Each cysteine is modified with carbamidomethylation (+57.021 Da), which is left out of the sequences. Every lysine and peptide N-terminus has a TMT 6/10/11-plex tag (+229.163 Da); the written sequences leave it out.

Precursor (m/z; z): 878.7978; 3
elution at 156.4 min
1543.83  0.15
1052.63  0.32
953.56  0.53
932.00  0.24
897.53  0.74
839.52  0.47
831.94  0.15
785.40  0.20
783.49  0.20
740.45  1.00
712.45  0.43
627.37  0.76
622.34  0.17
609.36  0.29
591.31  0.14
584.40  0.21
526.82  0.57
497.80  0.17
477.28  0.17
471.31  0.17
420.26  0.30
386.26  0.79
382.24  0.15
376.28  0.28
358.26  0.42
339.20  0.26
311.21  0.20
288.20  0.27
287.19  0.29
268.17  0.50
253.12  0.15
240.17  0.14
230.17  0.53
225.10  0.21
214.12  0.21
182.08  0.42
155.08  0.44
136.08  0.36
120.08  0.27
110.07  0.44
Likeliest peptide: GVPGSIVNVSSMVSHVTYPGLAAY
Certainty: good
Modified residues: only the fixed ones | Chemical formula: C116[13C]4H189N28[15N]O35S | Share of listed intensity explained: 69% | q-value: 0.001 | Observed mass: 2633.372 Da | Peptide ends: one end was not made by the enzyme | Order taken from the database: P3-S5, S10-S14, H15-Y18, P19-A22
Assigned peaks:
1543.83  0.15 "b14+"
1052.63  0.32 "b9+"
953.56  0.53 "b8+"
932.00  0.24 "b17-H2O++"
897.53  0.74 "?"
839.52  0.47 "b7+"
831.94  0.15 "b15-H2O++"
785.40  0.20 "?"
783.49  0.20 "?"
740.45  1.00 "b6+"
712.45  0.43 "a6+"
627.37  0.76 "b5+"
622.34  0.17 "?"
609.36  0.29 "b5-H2O+"
591.31  0.14 "y6+"
584.40  0.21 "?"
526.82  0.57 "?"
497.80  0.17 "?"
477.28  0.17 "?"
471.31  0.17 "?"
420.26  0.30 "?"
386.26  0.79 "b2+"
382.24  0.15 "?"
376.28  0.28 "?"
358.26  0.42 "a2+"
339.20  0.26 "int PGLA"
311.21  0.20 "?"
288.20  0.27 "?"
287.19  0.29 "b1+"
268.17  0.50 "int PGL"
253.12  0.15 "y2+"
240.17  0.14 "?"
230.17  0.53 "intact tag"
225.10  0.21 "int SH"
214.12  0.21 "int VN"
182.08  0.42 "y1+"
155.08  0.44 "int PG"
136.08  0.36 "immonium Y"
120.08  0.27 "?"
110.07  0.44 "immonium H"

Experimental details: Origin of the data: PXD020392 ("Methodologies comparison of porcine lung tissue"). Derived from Sus scrofa domesticus. Experimental condition: material: lung tissue; tmt mix: control and hydrogen sulfide inhalation lung samples; fraction: fraction 4. Cleavage enzyme: trypsin. These are HCD spectra acquired on Orbitrap Fusion Lumos.